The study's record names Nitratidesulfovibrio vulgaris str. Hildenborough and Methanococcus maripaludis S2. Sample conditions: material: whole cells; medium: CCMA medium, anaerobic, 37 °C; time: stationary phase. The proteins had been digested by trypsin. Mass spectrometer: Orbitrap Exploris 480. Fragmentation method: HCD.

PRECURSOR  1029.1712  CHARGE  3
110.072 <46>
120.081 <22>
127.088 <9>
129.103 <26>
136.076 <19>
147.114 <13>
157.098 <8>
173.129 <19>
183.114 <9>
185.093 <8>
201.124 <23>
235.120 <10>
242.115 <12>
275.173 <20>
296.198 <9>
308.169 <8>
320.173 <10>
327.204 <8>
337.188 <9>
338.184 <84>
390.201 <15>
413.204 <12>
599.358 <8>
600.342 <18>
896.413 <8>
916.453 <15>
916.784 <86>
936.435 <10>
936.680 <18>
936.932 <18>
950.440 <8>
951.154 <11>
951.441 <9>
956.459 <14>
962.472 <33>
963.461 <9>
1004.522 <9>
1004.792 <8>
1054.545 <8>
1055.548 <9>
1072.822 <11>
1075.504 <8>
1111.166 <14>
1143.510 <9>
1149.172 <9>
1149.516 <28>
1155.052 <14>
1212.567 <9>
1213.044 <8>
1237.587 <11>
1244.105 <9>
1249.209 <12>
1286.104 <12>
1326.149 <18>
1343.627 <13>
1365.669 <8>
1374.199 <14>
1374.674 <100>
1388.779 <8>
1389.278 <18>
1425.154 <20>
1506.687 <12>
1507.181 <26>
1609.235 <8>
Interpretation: TVHPPLEEMDFVEDYARDLVEPLN[Deamidated]GAK
Posterior probability: 90%
Modifications: deamidation on N24
Theoretical neutral mass: 3084.4750 Da
Precursor mass error: +5.4 ppm
Intensity explained: 57%
Backbone bonds with an ion: 8 of 26
Observed mass: 3084.492 Da
Order not shown by the fragments: T1-V2, P5-D10, F11-E21, P22-L23, G25-A26
Peaks accounted for: 110.072 is H immonium, 120.081 is F immonium, 129.103 is y1-H2O+, 136.076 is Y immonium, 147.114 is y1+, 173.129 is a2+, 183.114 is b2-H2O+, 201.124 is b2+, 235.120 is internal HP, 275.173 is y3+, 320.173 is b3-H2O+, 338.184 is b3+, 390.201 is y4+, 600.342 is y6+, 916.784 is y24+++, 962.472 is y25+++, 1149.516 is b10+, 1212.567 is y21-NH3++, 1326.149 is y23++, 1365.669 is y24-H2O++, 1374.674 is y24++, 1506.687 is b13-H2O+